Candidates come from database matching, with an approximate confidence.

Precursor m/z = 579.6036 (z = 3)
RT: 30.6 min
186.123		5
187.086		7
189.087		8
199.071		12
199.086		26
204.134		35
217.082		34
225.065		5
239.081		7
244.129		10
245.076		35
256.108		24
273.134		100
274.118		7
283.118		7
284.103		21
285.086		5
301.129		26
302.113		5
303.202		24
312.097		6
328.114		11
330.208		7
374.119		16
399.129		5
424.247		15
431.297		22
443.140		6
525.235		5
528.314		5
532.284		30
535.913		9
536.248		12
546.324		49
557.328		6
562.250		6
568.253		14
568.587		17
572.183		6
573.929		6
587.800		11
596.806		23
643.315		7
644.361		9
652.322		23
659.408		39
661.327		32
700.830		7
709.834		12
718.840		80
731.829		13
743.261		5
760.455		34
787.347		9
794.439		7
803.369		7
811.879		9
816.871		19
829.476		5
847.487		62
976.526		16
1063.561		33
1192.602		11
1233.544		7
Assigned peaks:
a2	273.134
y13++	718.840
y8	847.487
y5	546.324
y6	659.408
internal-DE	245.076
y2	204.134
y7	760.455
internal-ES	217.082
y10	1063.561
y12++	661.327
y10++	532.284
b2	301.129
y3	303.202
y12-H2O++	652.322
y11++	596.806
y4	431.297
b2-NH3	284.103
internal-DEE	374.119
y9	976.526
y8++	424.247
internal-ES-H2O	199.071
y13-H2O++	709.834
y11-H2O++	587.800
y11	1192.602
internal-DK	244.129
y14++	811.879
internal-ST	189.087
b2-H2O	283.118
y14-NH3++	803.369
y6++	330.208
internal-WD-CO	274.118
p-NH3+++	573.929
b3-NH3	399.129
internal-WD	302.113
y5-H2O	528.314
y2-H2O	186.123
b6-H2O	743.261
y8-H2O	829.476
Ranking: {"NWDEESESTIDKVGK": "99%"}
PTMs: none
Matched intensity: 78%
Backbone bonds with an ion: 13 of 14
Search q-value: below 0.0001
Source protein: Oxidoreductase-like protein (CTHT_0050220, G0SBG8)
Protein positions: 716-730
Neutral mass: 1735.789 Da

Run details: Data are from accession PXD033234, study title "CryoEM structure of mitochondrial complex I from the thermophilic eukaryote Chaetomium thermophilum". The biological material was derived from Thermochaetoides thermophila. The sample: material: purified mitochondrial complex I. Proteins were proteolysed with trypsin. Spectra were recorded on Orbitrap Fusion Lumos using HCD fragmentation.